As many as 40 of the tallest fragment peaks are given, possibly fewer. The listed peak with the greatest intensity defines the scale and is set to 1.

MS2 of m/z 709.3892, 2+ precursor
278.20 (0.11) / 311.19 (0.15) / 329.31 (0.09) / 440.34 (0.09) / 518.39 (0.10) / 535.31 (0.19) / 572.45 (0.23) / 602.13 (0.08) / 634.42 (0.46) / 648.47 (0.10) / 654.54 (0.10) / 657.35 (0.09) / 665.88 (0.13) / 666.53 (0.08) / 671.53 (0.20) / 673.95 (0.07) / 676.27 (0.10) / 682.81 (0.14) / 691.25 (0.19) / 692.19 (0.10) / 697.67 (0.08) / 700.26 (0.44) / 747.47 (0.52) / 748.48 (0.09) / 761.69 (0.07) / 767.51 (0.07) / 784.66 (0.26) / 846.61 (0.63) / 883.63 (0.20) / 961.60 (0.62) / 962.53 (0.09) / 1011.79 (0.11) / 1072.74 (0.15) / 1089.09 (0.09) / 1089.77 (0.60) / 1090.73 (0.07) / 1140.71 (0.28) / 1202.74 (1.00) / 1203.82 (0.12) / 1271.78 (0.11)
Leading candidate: SKLQDVIVQEMK 99%
Elemental formula: C61H108N16O20S
Theoretical neutral mass: 1416.7647 Da
Error: -0.6 ppm
Share of listed intensity explained: 85%
Cleavages seen: 11 of 11
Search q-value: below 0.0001
Precursor neutral mass: 1416.764 Da
Identified fragments:
278.20 (0.11) y(2) / 311.19 (0.15) b(3)-H2O / 329.31 (0.09) b(3) / 440.34 (0.09) b(4)-NH3 / 518.39 (0.10) y(4)-NH3 / 535.31 (0.19) y(4) / 572.45 (0.23) b(5) / 602.13 (0.08) y(10)++ / 634.42 (0.46) y(5) / 648.47 (0.10) ? / 654.54 (0.10) b(6)-NH3 / 657.35 (0.09) ? / 665.88 (0.13) y(11)++ / 666.53 (0.08) ? / 671.53 (0.20) b(6) / 673.95 (0.07) ? / 676.27 (0.10) ? / 682.81 (0.14) ? / 691.25 (0.19) ? / 692.19 (0.10) ? / 697.67 (0.08) ? / 700.26 (0.44) parent-H2O++ / 747.47 (0.52) y(6) / 748.48 (0.09) y(6) iso1 / 761.69 (0.07) ? / 767.51 (0.07) b(7)-NH3 / 784.66 (0.26) b(7) / 846.61 (0.63) y(7) / 883.63 (0.20) b(8) / 961.60 (0.62) y(8) / 962.53 (0.09) y(8) iso1 / 1011.79 (0.11) b(9) / 1072.74 (0.15) ? / 1089.09 (0.09) ? / 1089.77 (0.60) y(9) / 1090.73 (0.07) y(9) iso1 / 1140.71 (0.28) b(10) / 1202.74 (1.00) y(10) / 1203.82 (0.12) y(10) iso1 / 1271.78 (0.11) b(11)

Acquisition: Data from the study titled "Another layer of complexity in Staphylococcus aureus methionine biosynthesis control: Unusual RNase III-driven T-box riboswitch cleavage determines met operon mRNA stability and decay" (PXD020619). The sample was obtained from Staphylococcus aureus subsp. aureus str. Newman. The proteins were cleaved with trypsin. Fragmentation mode: CID. Fragment m/z values are accurate only to about 0.5.